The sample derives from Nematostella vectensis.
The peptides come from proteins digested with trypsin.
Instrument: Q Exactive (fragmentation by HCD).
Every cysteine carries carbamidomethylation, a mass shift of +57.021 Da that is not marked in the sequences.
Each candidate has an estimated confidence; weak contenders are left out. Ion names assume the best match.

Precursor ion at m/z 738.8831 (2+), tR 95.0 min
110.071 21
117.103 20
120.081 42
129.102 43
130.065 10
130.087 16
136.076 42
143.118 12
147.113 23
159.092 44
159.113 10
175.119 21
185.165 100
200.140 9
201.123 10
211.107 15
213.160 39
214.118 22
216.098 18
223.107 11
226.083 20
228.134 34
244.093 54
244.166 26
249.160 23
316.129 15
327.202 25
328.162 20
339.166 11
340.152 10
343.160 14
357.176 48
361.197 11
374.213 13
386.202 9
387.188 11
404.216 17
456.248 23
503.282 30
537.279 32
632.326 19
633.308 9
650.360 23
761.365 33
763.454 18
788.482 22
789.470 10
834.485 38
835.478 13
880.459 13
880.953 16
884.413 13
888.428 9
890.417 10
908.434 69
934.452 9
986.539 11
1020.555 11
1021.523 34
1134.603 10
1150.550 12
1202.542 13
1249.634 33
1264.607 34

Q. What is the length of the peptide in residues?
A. It has 12 residues.

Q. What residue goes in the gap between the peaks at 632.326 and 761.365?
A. The separation is 129.039, consistent with glutamate (E) at residue mass 129.043.

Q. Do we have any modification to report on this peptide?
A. Modifications to report: none.

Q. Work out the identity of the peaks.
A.
147.113 → y1+
404.216 → y3+
503.282 → y4+
632.326 → y5+
761.365 → y6+
908.434 → y7+
1021.523 → y8+
1150.550 → y9+
1264.607 → y10+
213.160 → b2+
327.202 → b3+
456.248 → b4+
129.102 → y1-H2O+
130.087 → y1-NH3+
386.202 → y3-H2O+
387.188 → y3-NH3+
890.417 → y7-H2O+
185.165 → a2+
339.166 → internal NEL-H2O
343.160 → internal VNE
357.176 → internal NEL
120.081 → Imm-F

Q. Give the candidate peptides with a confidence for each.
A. {"LVNELFEEVQEK": "almost certain"}

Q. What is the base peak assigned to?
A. The identity of the m/z 185.165 peak is a2+: the first 2 residues (LV), charge 1+, minus CO.

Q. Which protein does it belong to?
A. DUF4062 domain-containing protein (NEMVEDRAFT_v1g133949, A7SVC1), residues 319 to 330.

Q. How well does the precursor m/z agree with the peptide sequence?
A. The deviation from the calculated m/z of 738.8827 is +0.6 ppm.